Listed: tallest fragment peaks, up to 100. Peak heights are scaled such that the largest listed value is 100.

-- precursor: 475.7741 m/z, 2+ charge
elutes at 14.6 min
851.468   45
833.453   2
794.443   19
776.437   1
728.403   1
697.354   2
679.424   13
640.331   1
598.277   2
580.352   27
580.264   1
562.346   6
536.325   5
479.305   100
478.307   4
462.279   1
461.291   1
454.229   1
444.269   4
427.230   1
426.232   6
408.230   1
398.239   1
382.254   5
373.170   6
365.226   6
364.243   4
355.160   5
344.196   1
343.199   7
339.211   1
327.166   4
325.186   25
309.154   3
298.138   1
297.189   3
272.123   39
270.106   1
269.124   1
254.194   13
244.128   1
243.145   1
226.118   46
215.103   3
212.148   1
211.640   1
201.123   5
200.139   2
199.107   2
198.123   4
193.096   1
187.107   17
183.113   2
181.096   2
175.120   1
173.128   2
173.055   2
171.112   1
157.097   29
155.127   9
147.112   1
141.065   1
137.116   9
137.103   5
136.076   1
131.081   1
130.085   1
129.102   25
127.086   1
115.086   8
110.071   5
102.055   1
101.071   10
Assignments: 479.31 y4, 226.12 internal PQ, 851.47 y8, 272.12 b3, 157.10 b2, 580.35 y5, 129.10 a2, 325.19 internal PQV, 794.44 y7, 187.11 internal DV-CO, 254.19 y2, 679.42 y6, 101.07 immonium Q, 137.12 y1-H2O, 155.13 y1, 365.23 y3-NH3, 562.35 y5-H2O, 373.17 internal GDVT, 426.23 internal VTPQ, 201.12 internal VT, 382.25 y3, 327.17 internal TPQ, 364.24 y3-H2O, 198.12 internal PQ-CO, 309.15 internal TPQ-H2O, 215.10 internal DV, 183.11 internal VT-H2O, 697.35 b7, 173.13 internal VT-CO, 173.06 internal GD, 833.45 y8-H2O, 181.10 internal TP-H2O, 199.11 internal TP, 776.44 y7-H2O, 454.23 b5-H2O, 244.13 a3, 171.11 internal TP-CO, 462.28 y4-NH3
Proposed peptide: VGDVTPQVK(+8)
Certainty: near certain
Chemical formula: C35[13C]6H71N9[15N]2O14
Calculated monoisotopic mass: 949.5324 Da
Mass error: +1.3 ppm
Share of listed intensity explained: 87%
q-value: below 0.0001
Organism: Homo sapiens

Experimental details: The sample comes from Homo sapiens. Sample details: strain: HEK293T; material: nuclear extract pull-down; extract: mononucleosome pull-down, in-gel digest; bait: H2AK119ub1 mononucleosome and unmodified H2A mononucleosome mixed. Protein digestion was performed with trypsin. Fragment spectra were generated by HCD and measured on Q Exactive.